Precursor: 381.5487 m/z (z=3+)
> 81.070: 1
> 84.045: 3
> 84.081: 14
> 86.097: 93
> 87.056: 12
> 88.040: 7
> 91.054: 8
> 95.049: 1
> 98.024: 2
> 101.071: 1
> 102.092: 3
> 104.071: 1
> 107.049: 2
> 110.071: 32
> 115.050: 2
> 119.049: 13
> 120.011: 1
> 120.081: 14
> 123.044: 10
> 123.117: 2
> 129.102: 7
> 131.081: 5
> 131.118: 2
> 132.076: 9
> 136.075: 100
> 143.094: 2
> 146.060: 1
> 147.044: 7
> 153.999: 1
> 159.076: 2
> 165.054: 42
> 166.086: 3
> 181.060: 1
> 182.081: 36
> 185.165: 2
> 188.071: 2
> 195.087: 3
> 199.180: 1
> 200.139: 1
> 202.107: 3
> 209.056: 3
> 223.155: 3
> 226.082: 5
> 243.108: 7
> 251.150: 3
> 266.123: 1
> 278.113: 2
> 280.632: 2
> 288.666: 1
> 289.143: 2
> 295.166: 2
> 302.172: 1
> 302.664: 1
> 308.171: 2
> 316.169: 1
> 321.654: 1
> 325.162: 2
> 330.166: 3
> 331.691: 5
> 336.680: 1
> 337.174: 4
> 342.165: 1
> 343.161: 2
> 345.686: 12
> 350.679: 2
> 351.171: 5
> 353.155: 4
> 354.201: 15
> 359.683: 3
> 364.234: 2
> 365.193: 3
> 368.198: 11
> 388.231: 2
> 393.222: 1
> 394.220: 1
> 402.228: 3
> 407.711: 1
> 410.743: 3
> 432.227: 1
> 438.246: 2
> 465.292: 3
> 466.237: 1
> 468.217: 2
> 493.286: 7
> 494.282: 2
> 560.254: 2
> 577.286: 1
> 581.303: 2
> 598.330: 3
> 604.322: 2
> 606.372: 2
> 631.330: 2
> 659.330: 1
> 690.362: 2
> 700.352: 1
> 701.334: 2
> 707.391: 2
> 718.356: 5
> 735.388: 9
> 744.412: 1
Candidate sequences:
- NQKNLHILY (confidence 99%)
Error: -0.1 ppm
Cleavages seen: 5 of 8
Species: Homo sapiens
Neutral mass: 1141.624 Da
Residues the ladder does not order: N1-Q2, K3-L5
Peak identities: 84.045 -> imm Q-NH3; 84.081 -> imm K-NH3; 86.097 -> imm L/I; 87.056 -> a1; 101.071 -> imm Q; 110.071 -> imm H; 136.075 -> imm Y; 182.081 -> y1; 223.155 -> internal LH-CO; 226.082 -> b2-NH3; 243.108 -> b2; 251.150 -> internal LH; 295.166 -> y2; 359.683 -> b6-NH3²⁺; 364.234 -> internal LHI; 365.193 -> internal NLH; 368.198 -> b6²⁺; 468.217 -> b4-NH3; 493.286 -> internal KNLH; 581.303 -> b5-NH3; 598.330 -> b5; 707.391 -> a6; 718.356 -> b6-NH3; 735.388 -> b6

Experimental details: Source species: Homo sapiens. The peptides went into the measurement without being digested by a protease. The instrument used was Q Exactive HF.